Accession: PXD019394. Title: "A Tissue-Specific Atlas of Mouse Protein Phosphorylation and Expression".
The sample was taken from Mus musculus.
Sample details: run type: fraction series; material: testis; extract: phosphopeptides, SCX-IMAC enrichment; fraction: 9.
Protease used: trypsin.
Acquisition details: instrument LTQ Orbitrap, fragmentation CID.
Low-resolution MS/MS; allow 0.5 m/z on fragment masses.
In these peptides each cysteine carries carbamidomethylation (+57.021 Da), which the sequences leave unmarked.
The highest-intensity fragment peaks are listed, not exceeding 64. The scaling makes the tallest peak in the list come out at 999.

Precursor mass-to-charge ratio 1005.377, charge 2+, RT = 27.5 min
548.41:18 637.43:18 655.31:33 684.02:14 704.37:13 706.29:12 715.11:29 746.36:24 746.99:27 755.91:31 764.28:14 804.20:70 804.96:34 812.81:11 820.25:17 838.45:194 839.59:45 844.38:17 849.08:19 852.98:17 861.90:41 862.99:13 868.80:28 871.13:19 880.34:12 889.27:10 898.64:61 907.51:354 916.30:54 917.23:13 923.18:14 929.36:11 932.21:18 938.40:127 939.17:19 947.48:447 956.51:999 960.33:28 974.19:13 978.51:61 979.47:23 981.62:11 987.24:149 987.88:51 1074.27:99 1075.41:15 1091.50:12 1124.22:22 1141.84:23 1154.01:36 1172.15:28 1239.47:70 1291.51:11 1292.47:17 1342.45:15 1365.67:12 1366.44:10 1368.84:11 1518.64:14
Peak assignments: 838.45 y7, 1239.47 y10, 804.20 y14^2, 861.90 y15^2, 1172.15 b11, 907.51 y8-H3PO4, 987.24 b10-H2O, 1074.27 b11-H3PO4, 1518.64 b15-H3PO4, 956.51 p-H3PO4^2, 839.59 y7 13C, 1075.41 b11-H3PO4 13C
Candidate sequences:
* GTEDGSGS[Phospho]PHS[Phospho]PPHLCSK	70%
* GTEDGS[Phospho]GSPHS[Phospho]PPHLCSK	20%
Positional isomers that this scan does not fully resolve.
Species: Mus musculus; Observed mass: 2008.739 Da